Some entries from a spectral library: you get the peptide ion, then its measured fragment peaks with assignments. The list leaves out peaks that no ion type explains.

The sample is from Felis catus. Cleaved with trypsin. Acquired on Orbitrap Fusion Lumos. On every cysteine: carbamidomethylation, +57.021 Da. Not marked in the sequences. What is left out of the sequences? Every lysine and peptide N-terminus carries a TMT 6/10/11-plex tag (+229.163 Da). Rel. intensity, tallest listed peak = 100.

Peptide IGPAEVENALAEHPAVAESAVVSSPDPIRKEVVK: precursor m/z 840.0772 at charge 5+
110.071	43	imm(H)
230.170	40	intact tag
268.165	20	internal-PAV
376.276	25	y1
476.322	76	y8(3+)
697.407	41	b5
713.980	100	y8(2+)
780.913	14	b13(2+)
796.477	23	b6
820.018	24	y10(2+)
823.485	24	y19(3+)
836.680	17	precursor-17(5+)
863.536	18	y11(2+)
879.519	78	y21(3+)
907.052	52	y12(2+)
925.522	26	b7
956.585	47	y13(2+)
1006.118	21	y14(2+)
1039.560	19	b8
1049.037	17	b19-18(2+)
1084.557	14	b20-18(2+)
1085.162	17	y16(2+)
1110.593	20	b9
1223.679	18	b10
1294.724	20	b11
1318.767	25	y21(2+)
1423.760	38	b12
Match probability: 99%

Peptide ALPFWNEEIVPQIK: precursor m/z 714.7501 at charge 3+
102.055	4	imm(E)
159.092	28	imm(W)
197.128	3	internal-VP
198.124	3	internal-PQ-28
216.098	2	internal-NE-28
226.082	7	internal-NE-18
226.119	15	internal-PQ
230.170	10	intact tag
241.082	3	internal-EE-18
244.093	17	internal-NE
259.093	7	internal-EE
273.212	2	a1
301.130	12	internal-WN
301.208	14	b1
339.203	3	internal-PQI
349.226	6	y4-17(2+)
355.125	2	internal-NEE-18
357.740	24	y4(2+)
373.136	8	internal-NEE
376.276	36	y1
386.297	4	a2
414.292	51	b2
430.172	5	internal-WNE
489.360	41	y2
511.345	5	b3
544.293	26	internal-LPFW
545.251	3	internal-PFWN
559.215	2	internal-WNEE
600.392	9	y3-17
617.419	17	y3
630.418	12	a4
658.413	100	b4
674.294	5	internal-PFWNE
803.336	4	internal-PFWNEE
813.540	17	y5
816.497	14	a5
844.492	47	b5
926.624	4	y6
930.538	2	a6
958.534	23	b6
1059.576	2	a7
1087.577	15	b7
1188.624	6	a8
1199.591	4	b8-17
1216.619	48	b8
1329.701	10	b9
1428.770	3	b10
Match probability: 99%